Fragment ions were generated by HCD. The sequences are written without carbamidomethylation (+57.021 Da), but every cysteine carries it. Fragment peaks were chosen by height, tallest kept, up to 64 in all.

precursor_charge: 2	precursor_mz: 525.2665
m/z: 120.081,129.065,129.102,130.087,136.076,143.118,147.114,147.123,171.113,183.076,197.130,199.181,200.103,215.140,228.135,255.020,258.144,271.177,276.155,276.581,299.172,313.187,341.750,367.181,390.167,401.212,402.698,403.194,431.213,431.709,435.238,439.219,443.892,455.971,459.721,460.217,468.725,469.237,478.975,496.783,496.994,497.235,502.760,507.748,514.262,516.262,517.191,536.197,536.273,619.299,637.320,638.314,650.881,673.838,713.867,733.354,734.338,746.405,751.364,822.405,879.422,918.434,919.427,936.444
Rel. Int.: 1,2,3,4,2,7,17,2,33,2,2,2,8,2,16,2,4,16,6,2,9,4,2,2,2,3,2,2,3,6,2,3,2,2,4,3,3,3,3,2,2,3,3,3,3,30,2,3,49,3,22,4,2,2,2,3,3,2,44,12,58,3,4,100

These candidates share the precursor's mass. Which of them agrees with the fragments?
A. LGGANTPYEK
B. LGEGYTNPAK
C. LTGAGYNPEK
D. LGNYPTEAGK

A = LGGANTPYEK. Matched b and y ions stand at 14 for A, 5 for B, 5 for C and 5 for D.

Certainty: 99%
Peak annotations:
147.114	y1
276.155	y2
439.219	y3
536.273	y4
637.320	y5
751.364	y6
822.405	y7
879.422	y8
936.444	y9
468.725	y9++
171.113	b2
228.135	b3
299.172	b4
514.262	b6
129.102	y1-H2O
130.087	y1-NH3
258.144	y2-H2O
733.354	y6-H2O
734.338	y6-NH3
367.181	y6-H2O++
402.698	y7-H2O++
403.194	y7-NH3++
431.213	y8-H2O++
918.434	y9-H2O
459.721	y9-H2O++
460.217	y9-NH3++
497.235	b6-NH3
143.118	a2
271.177	a4
516.262	prec-H2O++
129.065	int. GA
390.167	int. PYE
136.076	imm Y